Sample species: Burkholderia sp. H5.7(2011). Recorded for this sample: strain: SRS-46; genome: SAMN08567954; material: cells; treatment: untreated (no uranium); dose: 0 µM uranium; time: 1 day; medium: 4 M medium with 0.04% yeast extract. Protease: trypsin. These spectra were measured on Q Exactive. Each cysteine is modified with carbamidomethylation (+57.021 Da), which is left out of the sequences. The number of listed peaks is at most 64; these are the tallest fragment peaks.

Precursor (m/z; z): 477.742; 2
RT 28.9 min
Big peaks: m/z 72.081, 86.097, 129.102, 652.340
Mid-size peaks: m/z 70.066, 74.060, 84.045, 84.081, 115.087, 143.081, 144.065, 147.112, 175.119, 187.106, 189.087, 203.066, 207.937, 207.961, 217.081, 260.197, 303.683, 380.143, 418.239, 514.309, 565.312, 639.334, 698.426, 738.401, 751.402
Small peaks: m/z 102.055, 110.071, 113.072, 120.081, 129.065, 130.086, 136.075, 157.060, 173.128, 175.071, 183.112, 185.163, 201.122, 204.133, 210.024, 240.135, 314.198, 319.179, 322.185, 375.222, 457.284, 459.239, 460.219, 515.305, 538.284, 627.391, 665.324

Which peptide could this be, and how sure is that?
DTVTYDIK
Estimated probability: 99%

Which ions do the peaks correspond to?
y1 (147.112), y2 (260.197), y3 (375.222), y4 (538.284), y5 (639.334), y6 (738.401), b2 (217.081), y1-H2O (129.102), y1-NH3 (130.086), a2 (189.087), int(TYD) (380.143), imm V (72.081), imm T (74.060), imm K-NH3 (84.081), imm L/I (86.097), imm Y (136.075)

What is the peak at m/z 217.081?
The peak at m/z 217.081 belongs to b2, i.e. the first 2 residues (DT), charge 1+.